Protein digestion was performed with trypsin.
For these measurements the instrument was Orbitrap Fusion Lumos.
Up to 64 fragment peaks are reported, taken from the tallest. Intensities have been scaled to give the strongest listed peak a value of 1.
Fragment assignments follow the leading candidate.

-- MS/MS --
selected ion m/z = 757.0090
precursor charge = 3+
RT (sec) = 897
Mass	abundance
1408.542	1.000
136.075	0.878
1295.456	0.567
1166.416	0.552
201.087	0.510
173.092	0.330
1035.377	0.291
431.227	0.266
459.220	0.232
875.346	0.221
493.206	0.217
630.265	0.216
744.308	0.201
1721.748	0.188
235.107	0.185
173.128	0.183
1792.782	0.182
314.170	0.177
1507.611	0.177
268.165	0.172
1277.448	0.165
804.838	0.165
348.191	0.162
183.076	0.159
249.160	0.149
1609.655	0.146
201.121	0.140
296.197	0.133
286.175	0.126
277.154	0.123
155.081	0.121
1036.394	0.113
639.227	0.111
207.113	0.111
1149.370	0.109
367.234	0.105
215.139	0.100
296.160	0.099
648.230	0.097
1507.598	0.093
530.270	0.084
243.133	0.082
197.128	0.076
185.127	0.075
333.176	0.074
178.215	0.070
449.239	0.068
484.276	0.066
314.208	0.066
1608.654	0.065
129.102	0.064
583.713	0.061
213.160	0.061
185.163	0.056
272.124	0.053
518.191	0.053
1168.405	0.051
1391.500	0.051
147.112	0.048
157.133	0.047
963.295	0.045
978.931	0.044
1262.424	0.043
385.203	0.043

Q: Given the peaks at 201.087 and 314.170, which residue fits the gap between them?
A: Subtraction gives 113.083, which matches the residue mass of leucine or isoleucine (L/I) (113.084).

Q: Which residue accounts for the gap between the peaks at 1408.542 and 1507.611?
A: The interval measures 99.069 and matches valine (V), residue mass 99.068.

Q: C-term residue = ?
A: K, lysine.

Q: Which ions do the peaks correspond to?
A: 129.102 y1-H2O, 136.075 Imm-Y, 147.112 y1, 157.133 internal AL-CO, 173.092 a2, 173.128 internal TV-CO, 183.076 b2-H2O, 185.127 internal AL, 185.163 internal VL-CO, 197.128 internal LT-H2O, 201.087 b2, 201.121 internal TV, 207.113 internal YA-CO, 213.160 internal VL, 215.139 internal LT, 235.107 internal YA, 243.133 internal LE, 249.160 internal LY-CO, 277.154 internal LY, 286.175 a3, 296.160 b3-H2O, 296.197 internal LTV-H2O, 314.170 b3, 314.208 internal LTV, 333.176 y3, 348.191 internal ALY, 449.239 internal YALT, 459.220 b4-H2O, 493.206 y4, 518.191 y8++, 583.713 y9++, 630.265 y5, 639.227 y10-H2O++, 648.230 y10++, 744.308 y6, 804.838 y13++, 875.346 y7, 1035.377 y8, 1166.416 y9, 1277.448 y10-H2O, 1295.456 y10, 1408.542 y11, 1507.611 y12, 1608.654 y13, 1721.748 y14, 1792.782 y15

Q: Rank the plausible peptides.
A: EALYALTVLEMC[Carbamidomethyl]MNHC[Carbamidomethyl]GEK
Match probability: 0.99